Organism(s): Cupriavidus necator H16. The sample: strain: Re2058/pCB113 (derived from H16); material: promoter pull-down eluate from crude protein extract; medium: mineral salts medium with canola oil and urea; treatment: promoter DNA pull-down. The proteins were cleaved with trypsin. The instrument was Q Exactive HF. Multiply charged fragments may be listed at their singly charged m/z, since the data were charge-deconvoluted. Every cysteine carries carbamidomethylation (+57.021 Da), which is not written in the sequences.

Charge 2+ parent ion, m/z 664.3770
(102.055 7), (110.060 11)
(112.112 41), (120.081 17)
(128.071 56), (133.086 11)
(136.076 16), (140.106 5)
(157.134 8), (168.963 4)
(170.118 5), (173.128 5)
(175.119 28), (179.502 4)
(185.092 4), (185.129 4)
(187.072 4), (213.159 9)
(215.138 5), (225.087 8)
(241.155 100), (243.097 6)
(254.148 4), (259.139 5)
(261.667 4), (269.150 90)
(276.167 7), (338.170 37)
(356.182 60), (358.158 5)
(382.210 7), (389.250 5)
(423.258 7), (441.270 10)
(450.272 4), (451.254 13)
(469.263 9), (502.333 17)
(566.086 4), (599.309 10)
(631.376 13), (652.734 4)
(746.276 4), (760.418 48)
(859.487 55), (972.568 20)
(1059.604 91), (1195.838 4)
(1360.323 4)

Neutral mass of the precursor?
Neutral mass = 2 × (m/z − 1.00728) = 1326.739 Da.

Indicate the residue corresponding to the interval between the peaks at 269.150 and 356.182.
Observed difference: 87.032. Matching residue: serine (S). Residue mass: 87.032.

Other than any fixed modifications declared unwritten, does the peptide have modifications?
Yes, an acetaldehyde adduct on the N-terminus.

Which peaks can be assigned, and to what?
175.119  y1 +R
276.167  y2 +T
389.250  y3 +I
502.333  y4 +L
631.376  y5 +E
760.418  y6 +E
859.487  y7 +V
972.568  y8 +L
1059.604  y9 +S
140.106  b1 +(+26)-L
269.150  b2 +E
356.182  b3 +S
469.263  b4 +L
259.139  y2-NH3
338.170  b3-H2O
451.254  b4-H2O
112.112  a1
241.155  a2
441.270  a4
213.159  internal-LV
215.138  internal-IT
358.158  internal-VEE
102.055  immonium E

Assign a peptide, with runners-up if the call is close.
(+26)-LESLVEELITR
Match probability: 0.85

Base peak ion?
For m/z 241.155, the assignment is a2: the first 2 residues (LE), charge 1+, minus CO.